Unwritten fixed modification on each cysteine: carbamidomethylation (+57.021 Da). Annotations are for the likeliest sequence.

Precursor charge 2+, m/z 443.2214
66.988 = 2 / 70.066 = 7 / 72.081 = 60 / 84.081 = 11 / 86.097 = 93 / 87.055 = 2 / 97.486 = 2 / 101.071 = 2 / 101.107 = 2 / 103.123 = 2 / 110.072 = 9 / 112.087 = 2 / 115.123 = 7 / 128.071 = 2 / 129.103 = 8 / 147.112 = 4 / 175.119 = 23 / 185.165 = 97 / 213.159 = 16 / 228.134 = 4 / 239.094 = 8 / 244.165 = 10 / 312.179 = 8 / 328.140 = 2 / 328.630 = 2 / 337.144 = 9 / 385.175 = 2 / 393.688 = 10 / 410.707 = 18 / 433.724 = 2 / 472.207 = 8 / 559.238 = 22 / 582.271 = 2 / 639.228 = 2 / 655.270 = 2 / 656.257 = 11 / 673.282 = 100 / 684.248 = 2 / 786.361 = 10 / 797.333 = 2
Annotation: V immonium 72.08; L/I immonium 86.10; N immonium 87.06; H immonium 110.07; R-NH3 immonium 112.09; y1 175.12; a2 185.17; b2 213.16; int(IN) 228.13; y2 312.18; y5-H2O++ 328.14; y5-NH3++ 328.63; y5++ 337.14; y6-NH3++ 385.18; y6++ 393.69; y3 472.21; y4 559.24; y5-H2O 655.27; y5-NH3 656.26; y5 673.28; y6 786.36
Peptide matches:
* VINSCHR: 99%
Modified residues: only the fixed ones
Theoretical neutral mass: 884.4287 Da
Precursor error: -0.5 ppm
From protein: T-complex protein 1 subunit epsilon (Cct5, P80316)
Protein's organism: Mus musculus
Neutral mass: 884.428 Da

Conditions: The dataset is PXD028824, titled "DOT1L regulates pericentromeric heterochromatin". The sample derives from Mus musculus. The study asks how the histone methyltransferase DOT1L promotes transcription of pericentromeric major satellite repeats in mouse embryonic stem cells and embryos. A co-immunoprecipitation of HA-tagged DOT1L from embryonic stem cells was analysed by mass spectrometry to identify interacting proteins such as the chromatin remodeler SMARCA5. Conditions of this sample: material: embryonic stem cells. Enzyme: trypsin. Acquired on Q Exactive Plus.